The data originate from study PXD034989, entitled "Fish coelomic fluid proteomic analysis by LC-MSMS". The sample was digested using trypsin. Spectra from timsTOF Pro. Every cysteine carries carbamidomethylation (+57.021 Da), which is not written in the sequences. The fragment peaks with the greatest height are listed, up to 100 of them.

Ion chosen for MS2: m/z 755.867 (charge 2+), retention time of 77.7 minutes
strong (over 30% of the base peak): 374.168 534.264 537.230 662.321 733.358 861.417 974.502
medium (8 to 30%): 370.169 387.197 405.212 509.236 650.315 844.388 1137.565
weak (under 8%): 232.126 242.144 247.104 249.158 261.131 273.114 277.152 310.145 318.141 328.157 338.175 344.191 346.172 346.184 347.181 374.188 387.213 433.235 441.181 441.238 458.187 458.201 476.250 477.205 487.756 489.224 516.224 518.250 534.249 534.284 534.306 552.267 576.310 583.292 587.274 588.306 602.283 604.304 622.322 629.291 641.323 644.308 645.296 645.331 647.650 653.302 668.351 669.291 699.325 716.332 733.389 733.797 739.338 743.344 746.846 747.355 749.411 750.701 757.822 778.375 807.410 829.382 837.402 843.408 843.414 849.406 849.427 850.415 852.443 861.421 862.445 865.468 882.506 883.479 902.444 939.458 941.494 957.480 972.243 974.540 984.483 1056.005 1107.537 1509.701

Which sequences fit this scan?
{"(pyro)-QYVYLQAQFPDR": 0.99}

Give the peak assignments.
247.104 a2
249.158 int(YL-28)
273.114 y2-17
277.152 int(YL)
328.157 int(QAQ)
346.172 a3
370.169 y3-17
374.168 b3
387.197 y3
405.212 int(YLQ)
476.250 int(YLQA)
487.756 y8^2+
509.236 a4
534.264 y4
537.230 b4
622.322 a5
644.308 y5-18
645.296 y5-17
650.315 b5
662.321 y5
716.332 y6-17
733.358 y6
747.355 parent-17^2+
778.375 b6
843.408 y7-18
844.388 y7-17
849.406 b7
850.415 b7 iso1
861.421 y7
957.480 y8-17
974.502 y8
1137.565 y9